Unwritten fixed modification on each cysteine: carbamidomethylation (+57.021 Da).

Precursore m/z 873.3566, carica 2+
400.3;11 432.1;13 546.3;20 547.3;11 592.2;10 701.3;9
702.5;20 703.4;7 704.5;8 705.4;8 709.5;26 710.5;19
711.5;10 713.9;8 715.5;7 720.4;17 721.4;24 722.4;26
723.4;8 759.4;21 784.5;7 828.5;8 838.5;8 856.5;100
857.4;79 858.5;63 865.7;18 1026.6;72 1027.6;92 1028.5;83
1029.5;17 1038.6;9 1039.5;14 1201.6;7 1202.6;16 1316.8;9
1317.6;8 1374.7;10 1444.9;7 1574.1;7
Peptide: CE[Methyl]QCQPGYYGDAQR
Estimated confidence: 40%
Close rivals: none of these, 60%
Matched peaks: 546.3: y5; 592.2: b4; 709.5: y6; 720.4: b5; 784.5: y13-H2O^2; 856.5: b7-H2O; 1026.6: y9

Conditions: Taxon: Homo sapiens. Proteins were digested with trypsin. These are CID spectra. MS2 resolution: low (0.5 m/z tolerance).